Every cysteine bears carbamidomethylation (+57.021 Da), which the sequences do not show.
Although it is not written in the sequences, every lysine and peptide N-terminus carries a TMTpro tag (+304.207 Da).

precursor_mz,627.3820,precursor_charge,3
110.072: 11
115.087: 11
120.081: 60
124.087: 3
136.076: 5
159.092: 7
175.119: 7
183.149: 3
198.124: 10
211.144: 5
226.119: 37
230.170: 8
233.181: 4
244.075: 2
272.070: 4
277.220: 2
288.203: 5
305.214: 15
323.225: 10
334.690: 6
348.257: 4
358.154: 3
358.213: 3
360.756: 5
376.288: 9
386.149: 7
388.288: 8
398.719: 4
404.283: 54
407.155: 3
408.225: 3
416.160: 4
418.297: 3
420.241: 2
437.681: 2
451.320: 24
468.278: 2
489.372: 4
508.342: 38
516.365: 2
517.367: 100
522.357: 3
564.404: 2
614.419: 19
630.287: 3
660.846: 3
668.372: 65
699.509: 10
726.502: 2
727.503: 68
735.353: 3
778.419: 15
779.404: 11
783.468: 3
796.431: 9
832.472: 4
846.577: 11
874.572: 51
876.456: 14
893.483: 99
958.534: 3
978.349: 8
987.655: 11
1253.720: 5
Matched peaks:
y1 +K	451.320
y2 +G	508.342
y3 +C	668.372
y3^2+	334.690
y4 +Q	796.431
y4^2+	398.719
y5 +P	893.483
b1 +V	404.283
b2 +I	517.367
b3 +P	614.419
b4 +I	727.503
b5 +F	874.572
b6 +I	987.655
y4-H2O	778.419
y4-NH3	779.404
y5-NH3	876.456
a1	376.288
a2	489.372
a4	699.509
a5	846.577
int(IP-CO)	183.149
int(PQ-CO)	198.124
int(IP)	211.144
int(PQ)	226.119
int(PIF)	358.213
int(PQC)	386.149
F immonium	120.081
cleaved tag	305.214
Interpretation: VIPIFIPQCGK [firm, 99%]
PTMs: only the fixed ones | Chemical formula: C76[13C]14H148N16[15N]4O20S | Theoretical neutral mass: 1879.1251 Da | Mass error: -0.5 ppm | Intensity explained: 83% | Bonds covered: 10 of 10 | Source protein: alcohol dehydrogenase (LOC103066617, A0A9F2R5F7) | Protein positions: 90-100 | Observed mass: 1879.124 Da

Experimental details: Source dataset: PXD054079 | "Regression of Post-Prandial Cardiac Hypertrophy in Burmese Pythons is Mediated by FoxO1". Organism of origin: Python bivittatus. Conditions of this sample: material: heart ventricle tissue; mixed: pooled feeding timepoints (TMT multiplex). The proteins had been digested by trypsin. Data acquired on Q Exactive HF-X. Fragments with a clear isotope pattern were recalculated as singly charged ions.